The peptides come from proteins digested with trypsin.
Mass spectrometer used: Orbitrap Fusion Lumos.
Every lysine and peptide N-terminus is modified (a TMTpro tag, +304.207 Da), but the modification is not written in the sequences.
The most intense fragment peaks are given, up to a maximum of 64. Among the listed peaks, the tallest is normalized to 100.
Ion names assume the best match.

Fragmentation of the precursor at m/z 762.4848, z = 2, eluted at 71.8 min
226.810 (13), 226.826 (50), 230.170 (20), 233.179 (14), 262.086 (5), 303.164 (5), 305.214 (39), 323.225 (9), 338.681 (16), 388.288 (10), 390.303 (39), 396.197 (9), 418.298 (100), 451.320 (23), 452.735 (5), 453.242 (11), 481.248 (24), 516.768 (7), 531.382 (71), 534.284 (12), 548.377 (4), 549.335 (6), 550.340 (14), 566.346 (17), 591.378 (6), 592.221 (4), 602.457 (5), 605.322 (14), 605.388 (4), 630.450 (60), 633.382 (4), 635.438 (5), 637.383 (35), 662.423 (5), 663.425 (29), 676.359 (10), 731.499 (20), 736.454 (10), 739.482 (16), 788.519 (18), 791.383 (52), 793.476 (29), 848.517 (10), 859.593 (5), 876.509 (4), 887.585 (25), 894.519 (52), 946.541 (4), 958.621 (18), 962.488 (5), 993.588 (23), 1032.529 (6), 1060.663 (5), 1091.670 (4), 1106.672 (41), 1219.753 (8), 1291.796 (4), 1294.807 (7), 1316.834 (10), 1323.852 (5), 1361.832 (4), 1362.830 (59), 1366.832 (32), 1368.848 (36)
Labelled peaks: 305.21 = intact tag | 390.30 = a1 | 418.30 = b1 | 451.32 = y1 | 531.38 = b2 | 566.35 = y2 | 602.46 = a3 | 630.45 = b3 | 637.38 = y3 | 731.50 = b4 | 736.45 = y4 | 788.52 = b5 | 793.48 = y5 | 859.59 = a6 | 876.51 = y6-H2O | 887.59 = b6 | 894.52 = y6 | 958.62 = b7 | 993.59 = y7 | 1106.67 = y8
Top candidate: ILVTGVAS[Formyl]K (0.90)
PTMs: formylation on S8
Formula: C57[13C]14H124N12[15N]4O19
Theoretical neutral mass: 1522.9580 Da
Error: -1.9 ppm
Share of listed intensity explained: 52%
Order not fixed by the main ion series: none